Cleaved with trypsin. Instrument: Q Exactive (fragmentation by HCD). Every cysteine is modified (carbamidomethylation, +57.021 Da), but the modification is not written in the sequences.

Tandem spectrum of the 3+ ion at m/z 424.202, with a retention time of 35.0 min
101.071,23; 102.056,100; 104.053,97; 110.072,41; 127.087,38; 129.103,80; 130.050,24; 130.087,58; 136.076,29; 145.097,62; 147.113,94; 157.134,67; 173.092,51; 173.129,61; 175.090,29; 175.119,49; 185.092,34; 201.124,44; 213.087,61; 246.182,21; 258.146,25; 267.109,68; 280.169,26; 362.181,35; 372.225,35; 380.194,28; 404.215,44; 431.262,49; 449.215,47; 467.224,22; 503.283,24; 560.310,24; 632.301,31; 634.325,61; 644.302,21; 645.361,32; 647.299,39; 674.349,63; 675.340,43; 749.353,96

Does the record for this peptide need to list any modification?
Modifications to report: none.

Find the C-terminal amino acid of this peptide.
Residue: lysine (K).

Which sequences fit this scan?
{"HELSEDEANVK": "very strong"}

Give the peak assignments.
102.056 immonium E, 110.072 immonium H, 129.103 y1-H2O, 130.087 y1-NH3, 147.113 y1, 246.182 y2, 267.109 b2, 362.181 b3-H2O, 380.194 b3, 431.262 y4, 449.215 b4-H2O, 467.224 b4, 560.310 y5

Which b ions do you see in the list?
b2, b3 and b4.